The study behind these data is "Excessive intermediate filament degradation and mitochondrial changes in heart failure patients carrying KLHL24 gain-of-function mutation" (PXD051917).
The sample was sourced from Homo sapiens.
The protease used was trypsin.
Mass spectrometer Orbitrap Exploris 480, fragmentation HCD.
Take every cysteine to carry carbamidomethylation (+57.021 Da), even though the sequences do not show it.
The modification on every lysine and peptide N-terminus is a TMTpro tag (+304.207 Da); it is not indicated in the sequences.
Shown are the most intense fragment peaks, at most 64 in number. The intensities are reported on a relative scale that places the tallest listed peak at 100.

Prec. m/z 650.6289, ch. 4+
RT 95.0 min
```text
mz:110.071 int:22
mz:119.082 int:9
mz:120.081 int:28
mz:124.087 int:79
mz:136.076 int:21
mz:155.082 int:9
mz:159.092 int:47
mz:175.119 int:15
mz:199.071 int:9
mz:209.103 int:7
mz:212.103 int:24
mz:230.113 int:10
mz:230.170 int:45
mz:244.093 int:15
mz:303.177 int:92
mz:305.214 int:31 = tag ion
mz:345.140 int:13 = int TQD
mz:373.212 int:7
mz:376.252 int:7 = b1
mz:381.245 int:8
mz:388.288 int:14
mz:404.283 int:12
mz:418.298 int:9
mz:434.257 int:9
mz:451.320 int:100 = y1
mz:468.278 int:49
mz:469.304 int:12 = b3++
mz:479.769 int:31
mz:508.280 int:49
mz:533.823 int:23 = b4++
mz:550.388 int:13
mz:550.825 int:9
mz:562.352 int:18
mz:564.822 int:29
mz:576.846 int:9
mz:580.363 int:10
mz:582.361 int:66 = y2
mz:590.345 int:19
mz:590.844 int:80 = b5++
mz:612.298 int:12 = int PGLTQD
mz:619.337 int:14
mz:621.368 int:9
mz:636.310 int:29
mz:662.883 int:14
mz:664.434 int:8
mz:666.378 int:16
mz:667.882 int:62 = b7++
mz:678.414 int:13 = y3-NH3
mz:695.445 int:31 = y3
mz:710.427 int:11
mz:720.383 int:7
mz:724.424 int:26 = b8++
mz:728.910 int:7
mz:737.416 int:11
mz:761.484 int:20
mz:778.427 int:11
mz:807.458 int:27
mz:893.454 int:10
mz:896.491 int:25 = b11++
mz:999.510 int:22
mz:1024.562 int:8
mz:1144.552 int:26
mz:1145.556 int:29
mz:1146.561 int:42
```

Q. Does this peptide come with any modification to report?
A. Nope.

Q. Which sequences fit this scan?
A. AEKENPGLTQDIIMK (confidence 99%)
Probably co-isolated: EGQTCTMTCQFSVPNVK, charge 4, m/z 649.58; its peaks: y2 550.39, b3 619.34, y3 664.43, b4 720.38, y4 761.48